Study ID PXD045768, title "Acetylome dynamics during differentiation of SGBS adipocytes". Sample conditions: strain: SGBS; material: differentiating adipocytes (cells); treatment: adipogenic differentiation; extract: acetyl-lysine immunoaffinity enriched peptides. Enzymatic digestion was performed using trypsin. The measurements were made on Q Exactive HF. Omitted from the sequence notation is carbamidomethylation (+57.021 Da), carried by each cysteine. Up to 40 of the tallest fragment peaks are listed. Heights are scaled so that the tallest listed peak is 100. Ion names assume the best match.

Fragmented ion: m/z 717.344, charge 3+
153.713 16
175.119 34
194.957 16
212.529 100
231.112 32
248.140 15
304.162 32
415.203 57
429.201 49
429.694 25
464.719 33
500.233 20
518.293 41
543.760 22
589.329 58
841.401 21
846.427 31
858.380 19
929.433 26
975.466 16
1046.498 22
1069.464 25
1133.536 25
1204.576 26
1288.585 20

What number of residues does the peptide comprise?
Residues: 18.

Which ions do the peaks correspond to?
- 175.119: y1
- 304.162: y2
- 518.293: y4
- 589.329: y5
- 846.427: y7
- 975.466: y8
- 1046.498: y9
- 1133.536: y10
- 1204.576: y11
- 415.203: y7-NH3++
- 858.380: b6-NH3
- 429.201: b6-H2O++
- 429.694: b6-NH3++
- 464.719: b7-H2O++
- 500.233: b8-H2O++
- 543.760: b9-H2O++
- 248.140: a2

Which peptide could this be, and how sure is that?
QFEK[Acetyl]YHAASAEEQATIER
How sure: 0.95

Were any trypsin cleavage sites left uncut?
No.

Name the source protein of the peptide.
Small ribosomal subunit protein uS7m (MRPS7, Q9Y2R9), residues 122 to 139.